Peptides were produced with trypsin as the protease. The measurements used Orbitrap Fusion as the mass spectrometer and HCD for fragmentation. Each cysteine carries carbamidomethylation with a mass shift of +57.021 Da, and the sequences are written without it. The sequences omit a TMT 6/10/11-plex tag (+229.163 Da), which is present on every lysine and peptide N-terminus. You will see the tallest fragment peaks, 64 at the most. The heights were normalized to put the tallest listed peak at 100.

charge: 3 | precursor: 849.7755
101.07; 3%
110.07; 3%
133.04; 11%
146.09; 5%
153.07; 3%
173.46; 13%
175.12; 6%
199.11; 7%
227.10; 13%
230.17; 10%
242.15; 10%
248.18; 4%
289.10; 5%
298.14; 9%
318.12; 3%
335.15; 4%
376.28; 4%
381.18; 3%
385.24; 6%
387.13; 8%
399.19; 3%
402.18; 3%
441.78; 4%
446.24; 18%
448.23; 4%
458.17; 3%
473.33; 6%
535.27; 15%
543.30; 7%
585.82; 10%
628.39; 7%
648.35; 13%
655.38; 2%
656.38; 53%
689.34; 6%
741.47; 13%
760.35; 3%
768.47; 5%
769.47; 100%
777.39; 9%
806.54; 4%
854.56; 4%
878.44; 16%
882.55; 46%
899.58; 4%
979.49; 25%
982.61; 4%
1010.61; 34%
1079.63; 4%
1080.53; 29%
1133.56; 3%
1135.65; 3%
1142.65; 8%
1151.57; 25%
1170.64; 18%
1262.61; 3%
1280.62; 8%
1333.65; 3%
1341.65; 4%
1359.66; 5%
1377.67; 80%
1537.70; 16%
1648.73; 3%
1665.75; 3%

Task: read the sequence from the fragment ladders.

Precursor at m/z 849.7755 and 3+, hence neutral mass 2546.305 Da.

y ladder, starting at 19.018 for water plus a proton, read from the C-terminus:
y1 175.12: +156.10 = R
y2 335.15: +160.03 = C(+57.02)
y3 448.23: +113.08 = L/I
y4 535.27: +87.04 = S
y5 648.35: +113.08 = L/I
y6 777.39: +129.04 = E
y7 878.44: +101.05 = T
y8 979.49: +101.05 = T
y9 1080.53: +101.04 = T
y10 1151.57: +71.04 = A
y11 1280.62: +129.05 = E
y12 1377.67: +97.05 = P
y13 1537.70: +160.03 = C(+57.02)
y14 1665.75: +128.05 = Q
Subtract the last y ion from the whole peptide (MH+): 881.56 = a stretch that the mass alone does not identify

b series from the N-terminal end, starting value H+ (1.007):
b2 446.24: +445.23 = a gap, perhaps D + T, or E + S, after taking off the terminal +229.16
b3 543.30: +97.06 = P
b4 656.38: +113.08 = L/I
b5 769.47: +113.09 = L/I
b6 882.55: +113.08 = L/I
b7 1010.61: +128.06 = Q
b8 1170.64: +160.03 = C(+57.02)

The steps fix (445.23 Da)PLLLQCPEATTTELSLCR, where a mass stands for residues that they leave open. Read L as L or I.

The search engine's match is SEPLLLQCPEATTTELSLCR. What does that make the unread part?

445.23 Da is (tmt)-SE, whose residues add up to 445.238.
Whole peptide: calculated 2546.292 Da, measured 2546.305.

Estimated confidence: 0.99
Annotation: [(101.07, "Q immonium"), (133.04, "C(cam) immonium"), (175.12, "y1"), (199.11, "int. EP-CO"), (227.10, "int. EP"), (230.17, "whole tag"), (242.15, "int. LQ"), (289.10, "int. QC"), (298.14, "int. PEA"), (318.12, "y2-NH3"), (335.15, "y2"), (387.13, "int. CPE"), (399.19, "int. PEAT"), (402.18, "int. LQC"), (446.24, "b2"), (448.23, "y3"), (458.17, "int. CPEA"), (535.27, "y4"), (543.30, "b3"), (628.39, "a4"), (648.35, "y5"), (656.38, "b4"), (689.34, "y12^2"), (741.47, "a5"), (769.47, "b5"), (777.39, "y6"), (854.56, "a6"), (878.44, "y7"), (882.55, "b6"), (979.49, "y8"), (982.61, "a7"), (1010.61, "b7"), (1080.53, "y9"), (1133.56, "y10-H2O"), (1142.65, "a8"), (1151.57, "y10"), (1170.64, "b8"), (1262.61, "y11-H2O"), (1280.62, "y11"), (1359.66, "y12-H2O"), (1377.67, "y12"), (1537.70, "y13"), (1648.73, "y14-NH3"), (1665.75, "y14")]